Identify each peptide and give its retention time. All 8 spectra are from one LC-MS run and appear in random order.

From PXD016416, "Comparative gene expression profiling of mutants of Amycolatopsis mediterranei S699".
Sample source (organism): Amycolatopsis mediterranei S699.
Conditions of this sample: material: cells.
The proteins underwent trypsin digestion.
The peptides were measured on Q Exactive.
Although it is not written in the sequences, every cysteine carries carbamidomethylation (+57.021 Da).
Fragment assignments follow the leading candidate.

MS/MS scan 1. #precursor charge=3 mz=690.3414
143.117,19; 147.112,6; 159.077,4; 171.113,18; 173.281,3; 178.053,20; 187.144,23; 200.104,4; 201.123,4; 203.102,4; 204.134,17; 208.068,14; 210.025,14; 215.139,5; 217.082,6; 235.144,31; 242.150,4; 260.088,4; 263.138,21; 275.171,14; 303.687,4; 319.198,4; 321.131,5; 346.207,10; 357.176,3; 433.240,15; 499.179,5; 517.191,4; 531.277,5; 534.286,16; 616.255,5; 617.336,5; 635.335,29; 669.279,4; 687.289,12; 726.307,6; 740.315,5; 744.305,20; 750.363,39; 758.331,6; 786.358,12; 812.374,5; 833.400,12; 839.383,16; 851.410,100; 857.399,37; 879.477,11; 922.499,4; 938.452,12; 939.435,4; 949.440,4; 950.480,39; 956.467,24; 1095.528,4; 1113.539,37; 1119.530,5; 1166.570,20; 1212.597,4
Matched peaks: 147.112 = y1 +K, 204.134 = y2 +G, 275.171 = y3 +A, 346.207 = y4 +A, 433.240 = y5 +S, 534.286 = y6 +T, 635.335 = y7 +T, 750.363 = y8 +D, 851.410 = y9 +T, 950.480 = y10 +V, 1113.539 = y11 +Y, 1212.597 = y12 +V, 171.113 = b2 +VA, 616.255 = b7, 687.289 = b8 +A, 857.399 = b10 +GL, 956.467 = b11 +V, 1119.530 = b12 +Y, 833.400 = y9-H2O, 1095.528 = y11-H2O, 669.279 = b8-H2O, 726.307 = b9-H2O, 839.383 = b10-H2O, 938.452 = b11-H2O, 143.117 = a2, 159.077 = internal AS, 200.104 = internal AAG, 201.123 = internal VT, 203.102 = internal TT, 217.082 = internal TD, 235.144 = internal VY-CO, 242.150 = internal AGL, 260.088 = internal SGD, 263.138 = internal VY, 357.176 = internal DAGL
First choice: VASGDADAGLVYVTDTTSAAGK (near certain)
Recorded at 48.7 min

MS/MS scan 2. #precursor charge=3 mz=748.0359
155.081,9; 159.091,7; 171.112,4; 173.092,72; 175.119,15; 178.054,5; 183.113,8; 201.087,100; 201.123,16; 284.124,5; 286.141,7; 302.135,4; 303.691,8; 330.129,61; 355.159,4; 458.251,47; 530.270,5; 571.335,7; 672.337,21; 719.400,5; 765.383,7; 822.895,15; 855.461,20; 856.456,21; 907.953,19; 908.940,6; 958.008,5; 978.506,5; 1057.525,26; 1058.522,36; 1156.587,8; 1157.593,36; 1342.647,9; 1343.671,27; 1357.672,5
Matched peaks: 175.119 = y1 +R, 458.251 = y3 +PW, 571.335 = y4 +L, 855.461 = y6 +HF, 1057.525 = y8 +SD, 1156.587 = y9 +V, 201.087 = b2 +AE, 330.129 = b3 +E, 173.092 = a2, 302.135 = a3, 171.112 = internal GL, 286.141 = internal EVG, 159.091 = Imm-W
First choice: AEEVGLDSVWVSDHFLPWR (near certain)
Recorded at 54.9 min

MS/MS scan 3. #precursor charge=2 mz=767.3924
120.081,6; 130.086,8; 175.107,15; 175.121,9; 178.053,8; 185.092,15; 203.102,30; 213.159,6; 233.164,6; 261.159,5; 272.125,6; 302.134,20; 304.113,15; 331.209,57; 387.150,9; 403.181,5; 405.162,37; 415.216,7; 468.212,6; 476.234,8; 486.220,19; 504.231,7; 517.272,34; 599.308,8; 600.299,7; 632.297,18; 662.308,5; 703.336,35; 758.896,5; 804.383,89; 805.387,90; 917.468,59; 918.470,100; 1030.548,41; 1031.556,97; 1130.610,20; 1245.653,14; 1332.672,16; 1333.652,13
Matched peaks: 175.121 = y1 +R, 331.209 = y3 +GV, 517.272 = y5 +AD, 632.297 = y6 +D, 703.336 = y7 +A, 804.383 = y8 +T, 917.468 = y9 +L, 1030.548 = y10 +L, 203.102 = b2 +TT, 405.162 = b4 +SD, 504.231 = b5 +V, 185.092 = b2-H2O, 272.125 = b3-H2O, 387.150 = b4-H2O, 486.220 = b5-H2O, 599.308 = b6-H2O, 175.107 = a2, 476.234 = a5, 213.159 = internal VL, 302.134 = internal SDV, 304.113 = internal TSD, 403.181 = internal TSDV, 415.216 = internal SDVL, 805.387 = y8 isotope
First choice: TTSDVLLTADADGVR (near certain)
Recorded at 40.1 min

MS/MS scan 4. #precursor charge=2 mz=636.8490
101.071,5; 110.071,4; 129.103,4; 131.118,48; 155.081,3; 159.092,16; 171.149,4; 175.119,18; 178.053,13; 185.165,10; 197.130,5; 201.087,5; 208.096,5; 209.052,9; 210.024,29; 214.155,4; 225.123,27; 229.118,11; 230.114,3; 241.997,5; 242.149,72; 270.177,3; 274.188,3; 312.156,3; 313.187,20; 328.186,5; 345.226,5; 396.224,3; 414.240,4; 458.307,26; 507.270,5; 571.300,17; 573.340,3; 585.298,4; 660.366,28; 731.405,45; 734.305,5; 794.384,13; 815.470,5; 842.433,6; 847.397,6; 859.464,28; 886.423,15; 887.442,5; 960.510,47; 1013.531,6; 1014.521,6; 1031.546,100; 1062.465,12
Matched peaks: 175.119 = y1 +R, 274.188 = y2 +V, 345.226 = y3 +A, 458.307 = y4 +L, 573.340 = y5 +D, 660.366 = y6 +S, 731.405 = y7 +A, 859.464 = y8 +Q, 960.510 = y9 +T, 1031.546 = y10 +A, 242.149 = b2 +LQ, 313.187 = b3 +A, 842.433 = y8-NH3, 1013.531 = y10-H2O, 1014.521 = y10-NH3, 507.270 = y10-H2O 2+, 571.300 = y11-H2O 2+, 225.123 = b2-NH3, 396.224 = b4-H2O, 214.155 = a2, 229.118 = internal DL, 230.114 = internal TQ, 101.071 = Imm-Q
First choice: LQATQASDLAVR (near certain)
Recorded at 38.9 min

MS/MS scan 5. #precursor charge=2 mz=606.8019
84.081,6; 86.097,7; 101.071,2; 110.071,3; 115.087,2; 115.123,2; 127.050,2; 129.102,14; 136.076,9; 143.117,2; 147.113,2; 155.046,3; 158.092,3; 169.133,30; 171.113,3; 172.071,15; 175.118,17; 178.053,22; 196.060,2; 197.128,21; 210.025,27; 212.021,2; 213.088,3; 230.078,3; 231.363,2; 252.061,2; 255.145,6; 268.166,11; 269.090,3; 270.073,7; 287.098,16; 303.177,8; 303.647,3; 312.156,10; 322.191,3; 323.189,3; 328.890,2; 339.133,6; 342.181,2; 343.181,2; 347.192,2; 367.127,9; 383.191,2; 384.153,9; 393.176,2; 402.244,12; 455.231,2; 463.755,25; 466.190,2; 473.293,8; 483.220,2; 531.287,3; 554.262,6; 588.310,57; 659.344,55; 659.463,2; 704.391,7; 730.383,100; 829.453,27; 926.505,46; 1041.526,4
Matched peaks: 175.118 = y1 +R, 303.177 = y3 +GA, 402.244 = y4 +V, 531.287 = y5 +E, 588.310 = y6 +G, 659.344 = y7 +A, 730.383 = y8 +A, 829.453 = y9 +V, 926.505 = y10 +P, 463.755 = y10 2+, 1041.526 = y11 +D, 172.071 = b2 +GN, 287.098 = b3 +D, 384.153 = b4 +P, 483.220 = b5 +V, 554.262 = b6 +A, 158.092 = y1-NH3, 155.046 = b2-NH3, 269.090 = b3-H2O, 270.073 = b3-NH3, 367.127 = b4-NH3, 466.190 = b5-NH3, 143.117 = internal VA-CO, 169.133 = internal PV-CO, 171.113 = internal VA, 197.128 = internal PV, 213.088 = internal DP, 230.078 = internal ND, 268.166 = internal PVA, 312.156 = internal DPV, 383.191 = internal DPVA
First choice: GNDPVAAGEVGAR (near certain)
Recorded at 32.9 min

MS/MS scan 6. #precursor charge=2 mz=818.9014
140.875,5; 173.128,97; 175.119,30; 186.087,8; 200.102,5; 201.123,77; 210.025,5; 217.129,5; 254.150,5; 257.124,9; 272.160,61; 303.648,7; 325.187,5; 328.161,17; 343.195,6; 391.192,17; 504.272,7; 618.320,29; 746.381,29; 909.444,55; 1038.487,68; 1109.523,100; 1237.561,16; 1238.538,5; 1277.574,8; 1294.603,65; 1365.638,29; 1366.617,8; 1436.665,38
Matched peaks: 175.119 = y1 +R, 391.192 = y3 +TD, 504.272 = y4 +L, 618.320 = y5 +N, 746.381 = y6 +Q, 909.444 = y7 +Y, 1038.487 = y8 +E, 1109.523 = y9 +A, 1294.603 = y11 +GQ, 1365.638 = y12 +A, 1436.665 = y13 +A, 201.123 = b2 +TV, 272.160 = b3 +A, 343.195 = b4 +A, 1277.574 = y11-NH3, 254.150 = b3-H2O, 325.187 = b4-H2O, 173.128 = a2, 186.087 = internal GQ, 200.102 = internal QA, 257.124 = internal AGQ, 328.161 = internal AAGQ
First choice: TVAAGQAEYQNLTDR (near certain)
Recorded at 34.7 min

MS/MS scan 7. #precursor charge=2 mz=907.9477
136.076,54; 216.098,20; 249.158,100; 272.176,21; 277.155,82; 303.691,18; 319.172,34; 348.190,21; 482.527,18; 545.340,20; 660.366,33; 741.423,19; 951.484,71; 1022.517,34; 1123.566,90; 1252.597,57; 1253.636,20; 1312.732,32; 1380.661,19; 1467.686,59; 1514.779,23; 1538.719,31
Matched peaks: 319.172 = y3 +SGR, 545.340 = y5 +LL, 660.366 = y6 +D, 951.484 = y8 +YQ, 1022.517 = y9 +A, 1123.566 = y10 +T, 1252.597 = y11 +E, 1380.661 = y12 +Q, 1467.686 = y13 +S, 1538.719 = y14 +A, 277.155 = b2 +IY, 348.190 = b3 +A, 249.158 = a2, 216.098 = internal SQ, 136.076 = Imm-Y
First choice: IYASQETAYQDLLSGR (near certain)
Recorded at 45.7 min

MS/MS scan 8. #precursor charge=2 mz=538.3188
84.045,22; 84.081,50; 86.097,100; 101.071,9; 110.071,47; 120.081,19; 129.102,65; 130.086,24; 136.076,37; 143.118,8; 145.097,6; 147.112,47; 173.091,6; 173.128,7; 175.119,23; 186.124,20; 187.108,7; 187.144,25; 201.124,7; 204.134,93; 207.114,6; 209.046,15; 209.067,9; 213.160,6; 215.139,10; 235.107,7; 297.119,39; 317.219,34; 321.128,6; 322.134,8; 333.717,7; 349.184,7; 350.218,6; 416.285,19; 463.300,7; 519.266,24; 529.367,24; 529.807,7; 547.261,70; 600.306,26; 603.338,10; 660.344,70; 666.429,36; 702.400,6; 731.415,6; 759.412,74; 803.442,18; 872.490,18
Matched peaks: 147.112 = y1 +K, 204.134 = y2 +G, 317.219 = y3 +I, 416.285 = y4 +V, 529.367 = y5 +L, 666.429 = y6 +H, 333.717 = y6 2+, 297.119 = b3 +(pyro)-QAN, 547.261 = b5 +LH, 660.344 = b6 +L, 759.412 = b7 +V, 872.490 = b8 +I, 129.102 = y1-H2O, 130.086 = y1-NH3, 186.124 = y2-H2O, 187.108 = y2-NH3, 84.045 = a1, 519.266 = a5, 731.415 = a7, 529.807 = precursor-NH3 2+, 213.160 = internal LV, 350.218 = internal HLV, 463.300 = internal LHLV, 84.081 = Imm-K-NH3, 86.097 = Imm-L/I, 101.071 = Imm-Q, 110.071 = Imm-H
First choice: (pyro)-QANLHLVIGK (near certain)
Recorded at 49.0 min